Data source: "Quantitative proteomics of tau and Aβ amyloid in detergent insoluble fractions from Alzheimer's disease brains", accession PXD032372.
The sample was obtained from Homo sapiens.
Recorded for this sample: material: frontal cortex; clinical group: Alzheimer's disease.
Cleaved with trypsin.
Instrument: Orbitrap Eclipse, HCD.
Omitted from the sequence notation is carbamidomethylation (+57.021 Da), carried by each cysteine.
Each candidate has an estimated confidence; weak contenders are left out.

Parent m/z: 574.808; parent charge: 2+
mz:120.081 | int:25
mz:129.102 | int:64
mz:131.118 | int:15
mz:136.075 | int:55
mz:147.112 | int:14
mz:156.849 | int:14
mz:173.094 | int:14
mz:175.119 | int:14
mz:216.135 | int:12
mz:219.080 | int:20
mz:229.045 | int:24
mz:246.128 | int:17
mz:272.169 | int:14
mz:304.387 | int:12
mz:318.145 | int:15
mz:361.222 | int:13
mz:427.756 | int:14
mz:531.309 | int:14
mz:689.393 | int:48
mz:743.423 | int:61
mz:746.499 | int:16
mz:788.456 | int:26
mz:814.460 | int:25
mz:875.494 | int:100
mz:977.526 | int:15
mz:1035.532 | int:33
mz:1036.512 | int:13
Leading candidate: ICSVSQISVR, probability 99%
Modifications: only the fixed ones
Theoretical neutral mass: 1147.6019 Da
Explained intensity: 35%
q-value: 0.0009
Protein match: Trafficking protein particle complex subunit 9 (TRAPPC9, Q96Q05)
Location: 38-47
Species: Homo sapiens
Order taken from the database: S5-I7, S8-V9
Marked peaks:
175.12 y1
246.13 a2
361.22 y3
689.39 y6
788.46 y7
875.49 y8
1035.53 y9